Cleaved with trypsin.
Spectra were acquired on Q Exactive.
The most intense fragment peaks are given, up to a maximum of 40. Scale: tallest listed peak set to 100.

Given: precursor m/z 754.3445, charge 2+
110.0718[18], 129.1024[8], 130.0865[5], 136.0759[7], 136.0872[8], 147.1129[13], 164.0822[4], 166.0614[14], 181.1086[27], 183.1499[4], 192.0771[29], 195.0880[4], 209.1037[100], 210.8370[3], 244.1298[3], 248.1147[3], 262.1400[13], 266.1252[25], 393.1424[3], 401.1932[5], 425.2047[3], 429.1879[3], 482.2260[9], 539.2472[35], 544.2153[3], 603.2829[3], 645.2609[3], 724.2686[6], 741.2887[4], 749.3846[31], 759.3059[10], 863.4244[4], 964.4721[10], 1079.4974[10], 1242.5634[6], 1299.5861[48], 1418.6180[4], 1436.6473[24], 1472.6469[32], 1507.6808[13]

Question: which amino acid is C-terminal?
Lysine (K).

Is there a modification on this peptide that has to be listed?
No reportable modification.

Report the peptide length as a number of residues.
It has 14 residues.

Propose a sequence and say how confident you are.
AHGYDTNPIGGYDK
Conf.: very strong

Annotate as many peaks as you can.
209.1037 -> b2, 1299.5861 -> y12, 539.2472 -> y5, 749.3846 -> y7, 181.1086 -> a2, 266.1252 -> b3, 1436.6473 -> y13, 110.0718 -> imm(H), 1507.6808 -> precursor, 147.1129 -> y1, 262.1400 -> y2, 759.3059 -> b7, 964.4721 -> y9, 1079.4974 -> y10, 482.2260 -> y4, 129.1024 -> y1-H2O, 136.0759 -> imm(Y), 1242.5634 -> y11, 130.0865 -> y1-NH3, 401.1932 -> a4, 863.4244 -> y8, 195.0880 -> internal HG, 741.2887 -> b7-H2O, 429.1879 -> b4, 544.2153 -> b5, 425.2047 -> y3, 393.1424 -> internal GGYD, 248.1147 -> b3-H2O, 244.1298 -> y2-H2O, 645.2609 -> b6

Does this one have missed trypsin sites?
None present.